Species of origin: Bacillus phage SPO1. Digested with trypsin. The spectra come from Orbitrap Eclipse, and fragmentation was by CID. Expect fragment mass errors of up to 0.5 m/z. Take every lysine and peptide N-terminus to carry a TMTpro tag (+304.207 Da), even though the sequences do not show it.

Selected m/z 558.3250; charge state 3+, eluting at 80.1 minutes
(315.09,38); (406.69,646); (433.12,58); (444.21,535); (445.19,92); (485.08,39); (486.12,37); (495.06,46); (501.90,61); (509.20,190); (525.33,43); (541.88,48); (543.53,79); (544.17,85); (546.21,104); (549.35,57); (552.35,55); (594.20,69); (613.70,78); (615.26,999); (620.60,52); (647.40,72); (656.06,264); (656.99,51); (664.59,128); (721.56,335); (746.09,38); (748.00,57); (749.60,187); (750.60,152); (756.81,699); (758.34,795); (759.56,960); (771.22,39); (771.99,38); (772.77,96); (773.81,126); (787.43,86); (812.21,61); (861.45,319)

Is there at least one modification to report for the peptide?
No.

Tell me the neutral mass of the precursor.
1671.953 Da = 3 × (m/z − 1.00728).

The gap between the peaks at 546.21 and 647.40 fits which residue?
Peak-to-peak difference 101.19; matches threonine (T), residue mass 101.05.

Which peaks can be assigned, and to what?
mz,ion
444.21,y4+
406.69,y7++ +RPD
433.12,b1+ +Q
546.21,b2+ +I
647.40,b3+ +T
861.45,b5+ +VD
509.20,b6++ +R
615.26,b8++ +PD
664.59,b9++ +V
721.56,b10++ +I
749.60,b11++ +G
656.06,b9-H2O++ or y6+
445.19,y4+ isotope

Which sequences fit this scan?
* QITVDRPDVIGR, probability 99%

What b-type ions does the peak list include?
b1, b2, b3, b5, b6, b8, b9, b10 and b11.